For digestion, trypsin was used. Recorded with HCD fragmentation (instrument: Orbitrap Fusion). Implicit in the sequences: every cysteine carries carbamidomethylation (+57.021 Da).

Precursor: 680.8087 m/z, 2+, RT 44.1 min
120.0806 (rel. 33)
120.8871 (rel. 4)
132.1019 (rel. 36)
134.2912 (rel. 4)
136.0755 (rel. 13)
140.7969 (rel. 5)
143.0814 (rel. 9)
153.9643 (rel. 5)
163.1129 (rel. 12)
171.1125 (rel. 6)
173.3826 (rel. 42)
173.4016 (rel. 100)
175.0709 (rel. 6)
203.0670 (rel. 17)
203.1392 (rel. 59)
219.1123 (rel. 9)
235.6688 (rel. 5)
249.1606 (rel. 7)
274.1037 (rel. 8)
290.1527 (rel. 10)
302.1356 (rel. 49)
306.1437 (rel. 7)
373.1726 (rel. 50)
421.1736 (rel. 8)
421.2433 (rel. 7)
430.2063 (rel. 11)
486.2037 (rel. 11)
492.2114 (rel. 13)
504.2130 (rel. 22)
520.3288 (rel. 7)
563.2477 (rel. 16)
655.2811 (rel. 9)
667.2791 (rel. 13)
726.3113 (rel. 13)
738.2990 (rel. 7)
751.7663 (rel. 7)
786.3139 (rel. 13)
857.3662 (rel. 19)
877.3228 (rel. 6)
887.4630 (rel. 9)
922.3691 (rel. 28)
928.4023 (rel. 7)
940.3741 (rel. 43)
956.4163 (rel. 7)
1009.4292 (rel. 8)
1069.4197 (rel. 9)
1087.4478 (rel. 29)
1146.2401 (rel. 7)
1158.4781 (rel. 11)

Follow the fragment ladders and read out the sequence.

The neutral mass is 1359.603 Da for the 2+ precursor at m/z 680.8087.

Stepping through the y ions from the C-terminus, beginning from water plus a proton (19.018):
y1 132.1019: +113.0841 = L/I
y2 203.1392: +71.0373 = A
y4 421.2433: +218.1041 = a mass that would fit A + F
From: last y ion; to: whole peptide (MH+); difference: 939.37 = a gap that this step does not resolve

b ladder as read from the N-terminus, with a proton (1.007) as the base:
b2 203.0670: +202.0597 = a mass that would fit A + M, or D + S
b3 302.1356: +99.0686 = V
b4 373.1726: +71.0370 = A
b5 504.2130: +131.0404 = M
b6 667.2791: +163.0661 = Y
b 940.3741: +273.0950 = a mass that would fit C(+57.02) + L/I, or S + W
b 1087.4478: +147.0737 = F
b 1158.4781: +71.0303 = A
From the last b ion up to MH+ less water: 184.12 = a mass that would fit A + L/I

Combined: (202.0597 Da)VAMY(273.0950 Da)FAAL. These steps give only the mass of each gap. Any L could be I.

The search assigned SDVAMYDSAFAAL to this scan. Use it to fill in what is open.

SD accounts for the 202.0597 gap (calc. 202.059).
DSA accounts for the 273.0950 gap (calc. 273.096).
Calculated mass 1359.602 Da; observed 1359.603 Da.

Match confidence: confident
Ion assignments: 203.1392 y2+ | 373.1726 b4+ | 302.1356 b3+ | 940.3741 b9+ | 132.1019 y1+ | 120.0806 immonium F | 1087.4478 b10+ | 922.3691 b9-H2O+ | 504.2130 b5+ | 203.0670 b2+ | 667.2791 b6+ | 136.0755 immonium Y | 486.2037 b5-H2O+ | 1158.4781 b11+ | 290.1527 internal-AFA | 143.0814 internal-AA | 219.1123 internal-AF | 421.1736 internal-DSAF | 274.1037 internal-DSA | 421.2433 y4+ | 306.1437 internal-SAF | 171.1125 internal-VA | 175.0709 a2+